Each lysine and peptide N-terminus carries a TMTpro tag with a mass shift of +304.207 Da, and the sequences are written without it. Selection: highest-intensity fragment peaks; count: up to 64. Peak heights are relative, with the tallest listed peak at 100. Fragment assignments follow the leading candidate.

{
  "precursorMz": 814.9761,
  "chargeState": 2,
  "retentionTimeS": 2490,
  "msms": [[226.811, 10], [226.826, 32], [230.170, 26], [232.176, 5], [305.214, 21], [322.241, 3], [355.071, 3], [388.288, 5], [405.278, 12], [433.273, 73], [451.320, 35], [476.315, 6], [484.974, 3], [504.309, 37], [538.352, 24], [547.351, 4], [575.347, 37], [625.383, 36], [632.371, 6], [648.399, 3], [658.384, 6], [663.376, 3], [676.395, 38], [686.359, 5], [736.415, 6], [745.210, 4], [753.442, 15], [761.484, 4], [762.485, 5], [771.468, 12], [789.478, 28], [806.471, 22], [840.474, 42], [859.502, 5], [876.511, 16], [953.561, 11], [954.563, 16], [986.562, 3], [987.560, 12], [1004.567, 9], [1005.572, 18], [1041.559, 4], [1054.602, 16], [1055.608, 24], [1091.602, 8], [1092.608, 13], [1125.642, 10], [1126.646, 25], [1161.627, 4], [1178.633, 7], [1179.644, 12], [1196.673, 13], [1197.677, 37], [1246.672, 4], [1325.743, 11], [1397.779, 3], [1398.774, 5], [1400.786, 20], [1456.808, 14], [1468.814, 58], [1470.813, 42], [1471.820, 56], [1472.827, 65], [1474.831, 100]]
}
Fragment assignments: 451.320 [y1], 538.352 [y2], 625.383 [y3], 753.442 [y4], 840.474 [y5], 953.561 [y6], 1054.602 [y7], 1125.642 [y8], 1196.673 [y9], 433.273 [b1], 504.309 [b2], 575.347 [b3], 676.395 [b4], 789.478 [b5], 876.511 [b6], 1004.567 [b7], 1091.602 [b8], 1178.633 [b9], 736.415 [y4-NH3], 1179.644 [y9-NH3], 658.384 [b4-H2O], 771.468 [b5-H2O], 986.562 [b7-H2O], 405.278 [a1], 476.315 [a2], 547.351 [a3], 648.399 [a4], 761.484 [a5], 305.214 [whole tag]
Proposed peptide: QAATLSQSSK
Posterior probability: 99%
PTMs: only the fixed ones
Formula: C57[13C]14H123N15[15N]4O23
Calculated monoisotopic mass: 1627.9390 Da
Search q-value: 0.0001
Protein: Putative methyl accepting chemotaxis protein (Bd1873, Q6MLY0)
Location: 306-315
Protein's organism: Bdellovibrio bacteriovorus
Measured neutral mass: 1627.938 Da
Residues the ladder does not order: none

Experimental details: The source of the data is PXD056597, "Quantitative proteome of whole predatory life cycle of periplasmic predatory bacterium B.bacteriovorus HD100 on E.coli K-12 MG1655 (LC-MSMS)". Biological source: Bdellovibrio bacteriovorus HD100. Experimental condition: strain: HD100 and K-12 MG1655; material: cell pellet; genotype: wild type; medium: Ca/HEPES buffer. For digestion, trypsin was used. Mass spectrometer: Orbitrap Fusion Lumos.